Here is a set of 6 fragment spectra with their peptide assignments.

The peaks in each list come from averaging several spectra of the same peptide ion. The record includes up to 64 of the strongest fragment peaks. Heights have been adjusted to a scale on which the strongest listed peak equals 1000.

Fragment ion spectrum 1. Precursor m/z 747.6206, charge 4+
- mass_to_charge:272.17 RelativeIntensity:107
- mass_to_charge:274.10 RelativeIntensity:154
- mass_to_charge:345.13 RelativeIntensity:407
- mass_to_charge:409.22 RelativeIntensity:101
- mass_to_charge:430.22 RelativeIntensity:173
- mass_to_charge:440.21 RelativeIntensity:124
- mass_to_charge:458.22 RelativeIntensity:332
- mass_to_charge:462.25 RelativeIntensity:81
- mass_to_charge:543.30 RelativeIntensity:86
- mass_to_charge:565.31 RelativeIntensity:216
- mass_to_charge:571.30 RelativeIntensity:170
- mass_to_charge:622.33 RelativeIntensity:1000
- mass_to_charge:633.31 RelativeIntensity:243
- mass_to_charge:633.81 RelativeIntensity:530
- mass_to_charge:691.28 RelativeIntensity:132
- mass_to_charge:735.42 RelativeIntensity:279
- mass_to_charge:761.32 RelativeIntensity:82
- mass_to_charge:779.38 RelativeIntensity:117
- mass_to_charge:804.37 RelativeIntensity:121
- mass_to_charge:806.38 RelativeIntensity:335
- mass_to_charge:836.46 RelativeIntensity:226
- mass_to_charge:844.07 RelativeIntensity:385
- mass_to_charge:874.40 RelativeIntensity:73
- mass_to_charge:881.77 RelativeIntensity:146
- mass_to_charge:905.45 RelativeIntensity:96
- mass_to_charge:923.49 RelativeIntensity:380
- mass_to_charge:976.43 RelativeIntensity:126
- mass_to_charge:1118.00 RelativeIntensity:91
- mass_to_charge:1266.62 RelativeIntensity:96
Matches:
* GSEAILGDNSHIHVYEN(+0.98)GGISTIGGVHPR [90%]
Explained intensity: 80%
Matched peaks: 272.17 is y2, 274.10 is b3, 345.13 is b4, 409.22 is y3, 430.22 is a5, 440.21 is b5-H2O, 458.22 is b5, 462.25 is y9^2, 543.30 is a6, 565.31 is y5, 571.30 is b6, 622.33 is y6, 735.42 is y7, 779.38 is y15^2, 806.38 is y23^3, 836.46 is y8, 844.07 is y24^3, 881.77 is y25^3, 905.45 is y26^3, 923.49 is y9, 976.43 is b19^2, 1118.00 is b22-H2O^2

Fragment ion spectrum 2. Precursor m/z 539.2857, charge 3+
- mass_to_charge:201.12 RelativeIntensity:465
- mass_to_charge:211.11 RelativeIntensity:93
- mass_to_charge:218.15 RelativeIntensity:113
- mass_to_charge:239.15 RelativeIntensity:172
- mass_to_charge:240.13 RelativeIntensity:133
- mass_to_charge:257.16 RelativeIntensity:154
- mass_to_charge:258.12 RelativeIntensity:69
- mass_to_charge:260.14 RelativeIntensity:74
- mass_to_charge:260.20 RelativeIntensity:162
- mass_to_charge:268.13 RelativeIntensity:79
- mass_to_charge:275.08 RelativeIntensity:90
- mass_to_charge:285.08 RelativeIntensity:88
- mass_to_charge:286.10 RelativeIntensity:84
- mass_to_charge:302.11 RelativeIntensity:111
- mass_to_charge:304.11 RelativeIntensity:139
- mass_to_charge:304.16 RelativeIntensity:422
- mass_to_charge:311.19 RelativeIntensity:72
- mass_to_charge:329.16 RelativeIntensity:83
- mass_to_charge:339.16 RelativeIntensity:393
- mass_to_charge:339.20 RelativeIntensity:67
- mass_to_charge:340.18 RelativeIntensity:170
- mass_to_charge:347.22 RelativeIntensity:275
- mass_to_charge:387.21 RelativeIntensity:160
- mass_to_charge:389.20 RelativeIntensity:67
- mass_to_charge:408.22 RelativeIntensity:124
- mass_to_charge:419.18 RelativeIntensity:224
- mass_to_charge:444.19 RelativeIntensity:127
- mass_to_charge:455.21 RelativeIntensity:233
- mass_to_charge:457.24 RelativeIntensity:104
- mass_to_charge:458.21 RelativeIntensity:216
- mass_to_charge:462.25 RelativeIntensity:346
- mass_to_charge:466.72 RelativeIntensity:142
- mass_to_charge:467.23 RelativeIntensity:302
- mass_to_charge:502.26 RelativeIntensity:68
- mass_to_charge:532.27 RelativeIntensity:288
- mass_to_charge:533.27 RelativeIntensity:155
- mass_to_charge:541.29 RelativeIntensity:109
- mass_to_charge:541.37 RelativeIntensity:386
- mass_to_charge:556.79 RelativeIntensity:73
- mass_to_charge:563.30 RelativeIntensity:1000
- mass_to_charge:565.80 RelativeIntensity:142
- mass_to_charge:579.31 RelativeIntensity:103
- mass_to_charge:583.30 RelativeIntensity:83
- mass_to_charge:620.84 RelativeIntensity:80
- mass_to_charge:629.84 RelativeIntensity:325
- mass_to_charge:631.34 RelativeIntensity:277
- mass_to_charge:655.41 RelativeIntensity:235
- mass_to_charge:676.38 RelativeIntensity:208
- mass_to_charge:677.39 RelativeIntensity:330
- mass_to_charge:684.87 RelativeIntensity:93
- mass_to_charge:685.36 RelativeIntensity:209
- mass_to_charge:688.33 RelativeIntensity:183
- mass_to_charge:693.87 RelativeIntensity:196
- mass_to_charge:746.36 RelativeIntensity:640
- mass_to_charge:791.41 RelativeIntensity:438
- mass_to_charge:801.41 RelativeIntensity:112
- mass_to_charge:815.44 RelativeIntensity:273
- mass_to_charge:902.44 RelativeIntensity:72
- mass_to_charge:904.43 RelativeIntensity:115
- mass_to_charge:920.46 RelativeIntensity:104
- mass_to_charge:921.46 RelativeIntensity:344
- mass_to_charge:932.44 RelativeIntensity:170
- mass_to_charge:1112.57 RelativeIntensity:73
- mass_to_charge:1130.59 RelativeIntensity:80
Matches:
* EVQ(+0.98)KPLEDITDSLK [99%]
Explained intensity: 39%
Matched peaks: 201.12 is a2, 211.11 is b2-H2O, 260.20 is y2, 286.10 is int. TDS-H2O, 304.11 is int. TDS, 340.18 is b6-NH3^2, 347.22 is y3, 455.21 is int. PLED, 462.25 is y4, 556.79 is y10-H2O^2, 563.30 is y5, 565.80 is y10^2, 583.30 is b5, 620.84 is y11-H2O^2, 629.84 is y11^2, 676.38 is y6, 685.36 is y12-H2O^2, 791.41 is y7, 902.44 is y8-H2O, 920.46 is y8, 1112.57 is y10-H2O, 1130.59 is y10

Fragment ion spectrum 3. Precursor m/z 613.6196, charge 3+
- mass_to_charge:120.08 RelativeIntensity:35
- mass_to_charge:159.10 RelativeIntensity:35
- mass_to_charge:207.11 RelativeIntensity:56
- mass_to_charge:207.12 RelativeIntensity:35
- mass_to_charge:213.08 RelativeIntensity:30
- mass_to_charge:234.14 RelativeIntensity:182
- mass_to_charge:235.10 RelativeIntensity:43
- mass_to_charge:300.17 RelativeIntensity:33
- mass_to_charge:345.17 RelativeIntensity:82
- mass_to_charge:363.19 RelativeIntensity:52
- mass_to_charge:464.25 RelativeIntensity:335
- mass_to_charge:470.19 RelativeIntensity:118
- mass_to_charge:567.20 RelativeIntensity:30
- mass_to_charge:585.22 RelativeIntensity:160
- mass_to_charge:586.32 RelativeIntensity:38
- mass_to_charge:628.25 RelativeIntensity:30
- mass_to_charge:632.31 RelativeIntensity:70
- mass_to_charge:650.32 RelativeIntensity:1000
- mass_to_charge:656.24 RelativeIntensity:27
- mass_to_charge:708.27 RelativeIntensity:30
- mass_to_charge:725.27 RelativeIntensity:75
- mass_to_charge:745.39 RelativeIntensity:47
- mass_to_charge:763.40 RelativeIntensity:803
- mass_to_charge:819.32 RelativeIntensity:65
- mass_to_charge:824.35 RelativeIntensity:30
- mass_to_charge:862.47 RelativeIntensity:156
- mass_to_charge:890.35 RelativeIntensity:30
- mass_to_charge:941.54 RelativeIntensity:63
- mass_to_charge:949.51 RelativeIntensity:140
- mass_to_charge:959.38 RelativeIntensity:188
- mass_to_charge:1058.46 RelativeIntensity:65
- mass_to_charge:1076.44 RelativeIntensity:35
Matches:
* FSPDQEDASVLWTESK [99%]
Explained intensity: 90%
Matched peaks: 120.08 is imm(F), 207.11 is a2, 213.08 is int. PD, 234.14 is y2, 235.10 is b2, 300.17 is int. LW, 345.17 is y3-H2O, 363.19 is y3, 464.25 is y4, 470.19 is int. PDQE, 585.22 is int. PDQED, 632.31 is y5-H2O, 650.32 is y5, 745.39 is y6-H2O, 763.40 is y6, 819.32 is b7, 862.47 is y7, 890.35 is b8, 949.51 is y8, 959.38 is b9-H2O, 1058.46 is b10-H2O, 1076.44 is b10

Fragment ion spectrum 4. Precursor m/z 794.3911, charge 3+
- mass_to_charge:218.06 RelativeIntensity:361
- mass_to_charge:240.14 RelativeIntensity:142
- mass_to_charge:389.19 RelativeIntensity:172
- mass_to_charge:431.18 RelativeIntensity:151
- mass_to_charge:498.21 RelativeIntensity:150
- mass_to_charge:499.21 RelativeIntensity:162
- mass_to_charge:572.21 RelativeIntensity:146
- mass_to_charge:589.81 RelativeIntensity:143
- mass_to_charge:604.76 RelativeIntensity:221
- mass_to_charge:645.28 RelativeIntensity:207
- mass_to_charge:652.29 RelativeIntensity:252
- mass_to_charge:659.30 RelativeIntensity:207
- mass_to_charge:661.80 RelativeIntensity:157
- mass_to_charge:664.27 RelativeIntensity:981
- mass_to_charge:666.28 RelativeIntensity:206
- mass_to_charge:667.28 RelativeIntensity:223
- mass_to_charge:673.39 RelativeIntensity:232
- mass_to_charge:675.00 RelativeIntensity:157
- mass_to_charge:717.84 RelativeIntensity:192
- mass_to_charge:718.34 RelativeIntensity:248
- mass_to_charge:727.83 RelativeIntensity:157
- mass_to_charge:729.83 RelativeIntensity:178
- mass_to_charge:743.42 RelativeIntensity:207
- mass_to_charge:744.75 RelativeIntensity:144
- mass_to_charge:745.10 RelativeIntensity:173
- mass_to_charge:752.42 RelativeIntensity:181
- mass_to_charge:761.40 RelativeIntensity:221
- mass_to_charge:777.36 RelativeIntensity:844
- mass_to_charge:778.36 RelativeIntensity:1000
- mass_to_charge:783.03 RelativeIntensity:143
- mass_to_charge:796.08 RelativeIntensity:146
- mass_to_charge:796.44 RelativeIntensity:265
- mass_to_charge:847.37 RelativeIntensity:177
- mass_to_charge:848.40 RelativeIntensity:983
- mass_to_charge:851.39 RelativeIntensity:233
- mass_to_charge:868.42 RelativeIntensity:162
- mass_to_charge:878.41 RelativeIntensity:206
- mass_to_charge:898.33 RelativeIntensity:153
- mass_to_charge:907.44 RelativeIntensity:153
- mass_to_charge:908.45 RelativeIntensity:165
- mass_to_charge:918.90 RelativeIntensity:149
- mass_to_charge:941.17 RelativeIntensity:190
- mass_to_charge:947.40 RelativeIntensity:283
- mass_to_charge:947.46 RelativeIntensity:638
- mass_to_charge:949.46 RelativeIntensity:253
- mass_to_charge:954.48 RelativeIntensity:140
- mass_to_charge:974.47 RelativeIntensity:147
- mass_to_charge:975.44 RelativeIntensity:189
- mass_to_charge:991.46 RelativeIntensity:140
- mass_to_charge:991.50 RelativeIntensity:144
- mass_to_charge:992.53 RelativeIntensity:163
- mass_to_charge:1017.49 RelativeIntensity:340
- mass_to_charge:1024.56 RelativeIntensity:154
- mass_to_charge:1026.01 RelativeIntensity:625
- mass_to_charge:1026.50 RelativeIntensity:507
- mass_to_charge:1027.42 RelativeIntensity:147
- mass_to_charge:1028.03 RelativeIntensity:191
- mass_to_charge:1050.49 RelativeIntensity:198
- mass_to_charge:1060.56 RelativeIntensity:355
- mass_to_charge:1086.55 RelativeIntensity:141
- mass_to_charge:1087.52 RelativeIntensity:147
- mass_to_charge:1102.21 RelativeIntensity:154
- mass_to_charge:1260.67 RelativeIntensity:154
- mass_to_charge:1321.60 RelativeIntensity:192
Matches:
* GC(+57.02)LPDTTTFNTLIVALC(+57.02)SQNR [90%]
Explained intensity: 38%
Matched peaks: 218.06 is b2, 389.19 is y6^2, 664.27 is y5, 777.36 is y6, 848.40 is y7, 947.46 is y8, 975.44 is b9-H2O, 1017.49 is y18-NH3^2, 1026.01 is y18^2, 1026.50 is y18^2 iso1, 1060.56 is y9, 1321.60 is b12

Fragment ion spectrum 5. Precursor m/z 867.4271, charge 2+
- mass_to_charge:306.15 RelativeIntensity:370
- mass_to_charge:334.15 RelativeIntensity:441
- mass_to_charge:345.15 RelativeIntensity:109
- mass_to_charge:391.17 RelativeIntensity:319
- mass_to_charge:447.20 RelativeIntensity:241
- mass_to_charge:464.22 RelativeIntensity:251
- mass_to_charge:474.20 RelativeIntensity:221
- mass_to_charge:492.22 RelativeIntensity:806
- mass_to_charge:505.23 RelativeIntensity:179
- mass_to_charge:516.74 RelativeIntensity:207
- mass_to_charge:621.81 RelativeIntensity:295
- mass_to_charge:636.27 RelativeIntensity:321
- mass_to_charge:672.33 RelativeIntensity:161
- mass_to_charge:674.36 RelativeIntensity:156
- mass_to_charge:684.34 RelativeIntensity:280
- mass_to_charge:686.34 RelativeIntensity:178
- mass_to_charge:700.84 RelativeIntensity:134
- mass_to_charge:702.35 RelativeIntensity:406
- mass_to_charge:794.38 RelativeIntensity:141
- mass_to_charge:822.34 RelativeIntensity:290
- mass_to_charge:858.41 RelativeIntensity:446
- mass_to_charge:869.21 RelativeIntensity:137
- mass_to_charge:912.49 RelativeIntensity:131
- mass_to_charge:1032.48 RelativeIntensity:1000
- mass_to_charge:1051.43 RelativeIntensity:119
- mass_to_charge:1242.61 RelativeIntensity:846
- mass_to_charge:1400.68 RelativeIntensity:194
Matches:
* FWGTPLPLWMSQDR [99%]
Explained intensity: 90%
Matched peaks: 306.15 is a2, 334.15 is b2, 345.15 is int. WGT, 391.17 is b3, 464.22 is a4, 474.20 is b4-H2O, 492.22 is b4, 505.23 is y4, 516.74 is y8^2, 621.81 is y10^2, 636.27 is y5, 672.33 is y11^2, 674.36 is a6, 684.34 is b6-H2O, 700.84 is y12^2, 702.35 is b6, 822.34 is y6, 858.41 is precursor-H2O^2, 912.49 is b8, 1032.48 is y8, 1242.61 is y10, 1400.68 is y12

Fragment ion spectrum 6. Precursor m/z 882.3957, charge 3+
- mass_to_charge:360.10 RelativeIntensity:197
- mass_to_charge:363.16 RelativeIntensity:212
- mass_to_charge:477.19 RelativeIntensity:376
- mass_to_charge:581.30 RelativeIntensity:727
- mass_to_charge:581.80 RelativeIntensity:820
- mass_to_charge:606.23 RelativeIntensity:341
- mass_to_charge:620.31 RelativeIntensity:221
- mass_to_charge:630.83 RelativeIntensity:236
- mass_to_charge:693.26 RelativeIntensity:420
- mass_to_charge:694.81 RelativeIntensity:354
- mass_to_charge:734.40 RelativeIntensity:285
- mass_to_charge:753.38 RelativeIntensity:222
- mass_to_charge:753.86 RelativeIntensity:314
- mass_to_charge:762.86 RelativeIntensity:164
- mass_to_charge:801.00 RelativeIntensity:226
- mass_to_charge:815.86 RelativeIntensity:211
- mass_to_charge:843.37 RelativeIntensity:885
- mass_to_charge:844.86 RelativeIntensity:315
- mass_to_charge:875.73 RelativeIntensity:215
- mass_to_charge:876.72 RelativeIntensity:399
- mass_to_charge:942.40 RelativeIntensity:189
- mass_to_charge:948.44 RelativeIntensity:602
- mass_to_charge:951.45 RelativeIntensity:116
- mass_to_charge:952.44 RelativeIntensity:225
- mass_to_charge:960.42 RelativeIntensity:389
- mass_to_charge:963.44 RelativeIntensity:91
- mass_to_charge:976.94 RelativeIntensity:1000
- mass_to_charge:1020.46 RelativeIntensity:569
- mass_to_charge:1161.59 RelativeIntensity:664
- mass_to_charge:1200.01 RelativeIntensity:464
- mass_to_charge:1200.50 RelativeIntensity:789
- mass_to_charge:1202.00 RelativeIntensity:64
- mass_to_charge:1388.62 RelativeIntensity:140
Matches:
* FVDDESGPIGSFNWFATHGTSMSR [90%]
Explained intensity: 53%
Matched peaks: 360.10 is int. DDE, 477.19 is b4, 606.23 is b5, 693.26 is b6, 843.37 is y15^2, 876.72 is precursor-NH3^3, 942.40 is b9-H2O, 948.44 is y17^2, 960.42 is b9, 976.94 is y18^2, 1020.46 is y19^2, 1200.01 is y22^2, 1200.50 is y22^2 iso1

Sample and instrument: Source organism: Zea mays. Fragmented by CID.